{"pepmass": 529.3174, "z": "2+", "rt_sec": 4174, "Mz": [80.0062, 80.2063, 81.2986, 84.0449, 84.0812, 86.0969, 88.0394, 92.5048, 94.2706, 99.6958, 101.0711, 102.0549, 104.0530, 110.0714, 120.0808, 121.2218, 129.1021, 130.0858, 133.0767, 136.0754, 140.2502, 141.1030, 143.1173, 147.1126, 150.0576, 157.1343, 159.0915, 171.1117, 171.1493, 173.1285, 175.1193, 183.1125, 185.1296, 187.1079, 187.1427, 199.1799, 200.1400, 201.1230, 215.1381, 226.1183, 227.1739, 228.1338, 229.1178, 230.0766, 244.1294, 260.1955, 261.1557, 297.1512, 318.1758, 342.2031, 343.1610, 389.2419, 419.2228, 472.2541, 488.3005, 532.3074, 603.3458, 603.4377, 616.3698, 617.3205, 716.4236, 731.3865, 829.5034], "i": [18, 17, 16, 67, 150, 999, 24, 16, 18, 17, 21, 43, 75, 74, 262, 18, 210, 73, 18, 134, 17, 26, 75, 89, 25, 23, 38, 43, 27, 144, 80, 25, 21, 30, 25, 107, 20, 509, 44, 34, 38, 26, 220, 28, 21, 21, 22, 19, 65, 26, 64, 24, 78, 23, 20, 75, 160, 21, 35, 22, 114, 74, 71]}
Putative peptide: DIILALTGNK
Est. probability: 0.99
Mods: none | Monoisotopic mass: 1056.6179 Da | Matched intensity: 64% | Bonds covered: 8 of 9 | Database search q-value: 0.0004
Ion assignments: [(84.0812, "K-NH3 immonium"), (86.0969, "L/I immonium"), (88.0394, "a1"), (129.1021, "y1-H2O"), (130.0858, "y1-NH3"), (147.1126, "y1"), (157.1343, "internal LA-CO"), (185.1296, "internal LA"), (187.1427, "internal LT-CO"), (199.1799, "internal II-CO"), (201.1230, "a2"), (215.1381, "internal LT"), (227.1739, "internal II"), (229.1178, "b2"), (244.1294, "y2-NH3"), (261.1557, "y2"), (318.1758, "y3"), (342.2031, "b3"), (419.2228, "y4"), (532.3074, "y5"), (603.3458, "y6"), (716.4236, "y7"), (829.5034, "y8")]

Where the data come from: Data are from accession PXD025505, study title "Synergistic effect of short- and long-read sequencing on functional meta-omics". Recorded for this sample: organism: human gut metagenome; material: feces; clinical group: healthy; extract: protein fraction from sequential DNA/RNA/protein extraction, in-gel tryptic digest. Proteolytic enzyme: trypsin. Measured on Q Exactive HF.